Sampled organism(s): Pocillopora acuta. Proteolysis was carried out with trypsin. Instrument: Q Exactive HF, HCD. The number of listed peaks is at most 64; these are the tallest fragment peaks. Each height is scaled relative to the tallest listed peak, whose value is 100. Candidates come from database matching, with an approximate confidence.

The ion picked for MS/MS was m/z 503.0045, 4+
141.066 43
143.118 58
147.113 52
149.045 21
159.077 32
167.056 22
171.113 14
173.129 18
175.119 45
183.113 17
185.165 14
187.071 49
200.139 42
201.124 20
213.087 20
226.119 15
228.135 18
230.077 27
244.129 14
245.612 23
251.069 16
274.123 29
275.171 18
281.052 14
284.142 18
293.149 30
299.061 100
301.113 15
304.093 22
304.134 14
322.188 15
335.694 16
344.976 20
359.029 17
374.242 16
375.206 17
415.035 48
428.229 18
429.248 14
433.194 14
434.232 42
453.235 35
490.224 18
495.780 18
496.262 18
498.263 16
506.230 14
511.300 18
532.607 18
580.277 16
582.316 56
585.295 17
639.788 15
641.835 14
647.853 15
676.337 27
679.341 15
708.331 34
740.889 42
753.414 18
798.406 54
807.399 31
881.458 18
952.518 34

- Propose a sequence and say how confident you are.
  ADNLDGEDKVAQEIHVQK
Conf.: 0.99

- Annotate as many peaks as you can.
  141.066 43 none
143.118 58 none
147.113 52 y1
149.045 21 none
159.077 32 a2
167.056 22 none
171.113 14 none
173.129 18 none
175.119 45 none
183.113 17 none
185.165 14 none
187.071 49 b2
200.139 42 none
201.124 20 none
213.087 20 none
226.119 15 none
228.135 18 none
230.077 27 none
244.129 14 none
245.612 23 none
251.069 16 none
274.123 29 none
275.171 18 y2
281.052 14 none
284.142 18 none
293.149 30 none
299.061 100 none
301.113 15 b3
304.093 22 none
304.134 14 none
322.188 15 none
335.694 16 none
344.976 20 none
359.029 17 none
374.242 16 y3
375.206 17 none
415.035 48 none
428.229 18 none
429.248 14 none
433.194 14 none
434.232 42 none
453.235 35 none
490.224 18 none
495.780 18 none
496.262 18 none
498.263 16 none
506.230 14 none
511.300 18 y4
532.607 18 y14+++
580.277 16 none
582.316 56 none
585.295 17 none
639.788 15 none
641.835 14 none
647.853 15 y11++
676.337 27 none
679.341 15 none
708.331 34 none
740.889 42 y13++
753.414 18 y6
798.406 54 y14++
807.399 31 none
881.458 18 none
952.518 34 y8